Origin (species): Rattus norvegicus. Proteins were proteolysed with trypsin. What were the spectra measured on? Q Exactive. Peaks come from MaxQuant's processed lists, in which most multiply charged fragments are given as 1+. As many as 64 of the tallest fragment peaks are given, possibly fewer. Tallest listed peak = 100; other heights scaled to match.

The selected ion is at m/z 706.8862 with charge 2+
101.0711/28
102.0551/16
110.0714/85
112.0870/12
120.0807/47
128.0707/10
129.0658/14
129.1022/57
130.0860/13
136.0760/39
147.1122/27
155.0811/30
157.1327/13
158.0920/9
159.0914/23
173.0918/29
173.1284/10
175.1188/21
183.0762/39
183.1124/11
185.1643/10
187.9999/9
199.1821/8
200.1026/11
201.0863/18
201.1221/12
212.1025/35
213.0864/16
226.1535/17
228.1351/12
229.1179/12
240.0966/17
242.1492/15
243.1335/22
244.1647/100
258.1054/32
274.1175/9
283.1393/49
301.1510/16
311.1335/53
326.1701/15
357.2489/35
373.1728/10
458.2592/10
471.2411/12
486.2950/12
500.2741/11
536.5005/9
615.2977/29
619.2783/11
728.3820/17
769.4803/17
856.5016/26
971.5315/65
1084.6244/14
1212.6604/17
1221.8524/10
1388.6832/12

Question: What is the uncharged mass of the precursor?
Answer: 1411.758 Da, where the mass equals 2 times (m/z − 1.00728).

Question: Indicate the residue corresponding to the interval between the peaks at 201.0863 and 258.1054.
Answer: Taking the difference yields 57.0191, in agreement with glycine (G), residue mass 57.0215.

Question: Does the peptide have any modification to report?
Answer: Modifications to report: none.

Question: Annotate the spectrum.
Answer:
| m/z | ion |
|---|---|
| 102.06 | a1 |
| 129.10 | y1-H2O |
| 130.09 | y1-NH3 |
| 147.11 | y1 |
| 173.09 | a2 |
| 183.08 | b2-H2O |
| 200.10 | AGA internal |
| 201.09 | b2 |
| 226.15 | y2-H2O |
| 240.10 | b3-H2O |
| 242.15 | GAL internal |
| 244.16 | y2 |
| 258.11 | b3 |
| 311.13 | b4-H2O |
| 357.25 | y3 |
| 373.17 | LDSG internal |
| 486.30 | y4 |
| 769.48 | y7 |
| 856.50 | y8 |
| 971.53 | y9 |
| 1084.62 | y10 |
| 1212.66 | y12 |

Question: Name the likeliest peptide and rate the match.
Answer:
1. EAGALDSGILELPK, 99%

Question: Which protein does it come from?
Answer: Nestin (Nes, P21263), residues 1430 to 1443.

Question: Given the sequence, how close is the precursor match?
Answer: The calculated m/z equals 706.8852; accordingly, the error equals +1.4 ppm.